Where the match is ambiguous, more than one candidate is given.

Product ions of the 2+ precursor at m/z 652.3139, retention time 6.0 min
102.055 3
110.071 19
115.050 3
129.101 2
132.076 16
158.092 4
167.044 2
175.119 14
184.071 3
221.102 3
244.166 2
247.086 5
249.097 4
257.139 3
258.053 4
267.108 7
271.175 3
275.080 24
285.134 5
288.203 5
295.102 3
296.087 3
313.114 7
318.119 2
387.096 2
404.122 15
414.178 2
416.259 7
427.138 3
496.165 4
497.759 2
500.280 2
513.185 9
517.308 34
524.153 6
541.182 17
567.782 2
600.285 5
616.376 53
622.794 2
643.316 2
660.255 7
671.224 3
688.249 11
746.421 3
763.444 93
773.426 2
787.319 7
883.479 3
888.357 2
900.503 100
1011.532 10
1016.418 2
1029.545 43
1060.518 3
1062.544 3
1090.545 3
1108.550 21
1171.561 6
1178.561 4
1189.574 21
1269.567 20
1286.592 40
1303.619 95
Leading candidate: NC(cam)EHFVTQLR
ID confidence: firm
Close rivals: none close
Modifications: carbamidomethylation on C2
Error: -0.5 ppm
Cleavages seen: 9 of 9
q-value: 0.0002
Ions assigned:
102.055 imm E
110.071 imm H
158.092 y1-NH3
175.119 y1
247.086 a2
249.097 internal-EH-H2O
257.139 internal-HF-CO
258.053 b2-NH3
267.108 internal-EH
271.175 y2-NH3
275.080 b2
285.134 internal-HF
288.203 y2
387.096 b3-NH3
404.122 b3
414.178 internal-EHF
416.259 y3
427.138 internal-C(cam)EH
500.280 y4-NH3
513.185 a4
517.308 y4
524.153 b4-NH3
541.182 b4
616.376 y5
660.255 a5
671.224 b5-NH3
688.249 b5
746.421 y6-NH3
763.444 y6
787.319 b6
883.479 y7-NH3
888.357 b7
900.503 y7
1011.532 y8-H2O
1016.418 b8
1029.545 y8
1171.561 y9-H2O
1189.574 y9
1303.619 p

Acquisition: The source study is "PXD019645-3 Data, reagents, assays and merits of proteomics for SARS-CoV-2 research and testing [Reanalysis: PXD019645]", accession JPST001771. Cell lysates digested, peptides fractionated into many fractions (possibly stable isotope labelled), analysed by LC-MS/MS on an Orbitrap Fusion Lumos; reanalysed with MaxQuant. Recorded for this sample: material: cells. The enzyme used for digestion was trypsin. Measured on Orbitrap Fusion Lumos.